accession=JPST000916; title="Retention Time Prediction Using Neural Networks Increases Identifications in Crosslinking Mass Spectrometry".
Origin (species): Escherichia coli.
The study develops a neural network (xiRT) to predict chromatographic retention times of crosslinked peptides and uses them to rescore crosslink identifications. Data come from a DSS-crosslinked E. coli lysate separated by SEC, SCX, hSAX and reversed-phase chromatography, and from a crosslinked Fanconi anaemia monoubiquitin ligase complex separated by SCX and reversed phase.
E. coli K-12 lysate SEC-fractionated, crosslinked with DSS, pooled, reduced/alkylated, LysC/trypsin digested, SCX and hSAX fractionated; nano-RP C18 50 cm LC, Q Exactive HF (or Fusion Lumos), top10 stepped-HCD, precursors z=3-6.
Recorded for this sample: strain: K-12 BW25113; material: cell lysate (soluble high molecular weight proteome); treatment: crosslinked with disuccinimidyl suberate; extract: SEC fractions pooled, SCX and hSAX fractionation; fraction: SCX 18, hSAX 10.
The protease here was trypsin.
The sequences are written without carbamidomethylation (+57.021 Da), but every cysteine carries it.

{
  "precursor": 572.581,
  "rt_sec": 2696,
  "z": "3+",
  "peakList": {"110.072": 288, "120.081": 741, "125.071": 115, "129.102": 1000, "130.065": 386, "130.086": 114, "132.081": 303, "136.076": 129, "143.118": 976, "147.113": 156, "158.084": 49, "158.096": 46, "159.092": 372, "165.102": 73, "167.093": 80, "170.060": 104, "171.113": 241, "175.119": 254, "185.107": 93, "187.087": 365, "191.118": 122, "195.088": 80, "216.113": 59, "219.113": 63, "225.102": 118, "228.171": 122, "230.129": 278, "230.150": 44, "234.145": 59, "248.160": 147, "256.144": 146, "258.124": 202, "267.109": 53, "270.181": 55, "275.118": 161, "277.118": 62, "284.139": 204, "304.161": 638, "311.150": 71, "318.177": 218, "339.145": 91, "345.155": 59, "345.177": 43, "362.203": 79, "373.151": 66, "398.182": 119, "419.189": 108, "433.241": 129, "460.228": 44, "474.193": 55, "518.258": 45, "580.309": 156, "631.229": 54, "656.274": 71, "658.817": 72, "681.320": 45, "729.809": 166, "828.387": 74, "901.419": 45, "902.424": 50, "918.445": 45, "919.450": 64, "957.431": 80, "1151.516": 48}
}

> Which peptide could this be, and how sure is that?
AWFCGHEFYVDER, probability 0.99

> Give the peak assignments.
H immonium 110.072, F immonium 120.081, Y immonium 136.076, W immonium 159.092, y1 175.119, a2 230.129, b2 258.124, y2 304.161, y3 419.189, y4 518.258, y10²⁺ 656.274, y5 681.320, y11²⁺ 729.809, y6 828.387, y7 957.431, y9 1151.516

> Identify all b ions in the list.
b2.

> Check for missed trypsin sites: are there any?
It has none.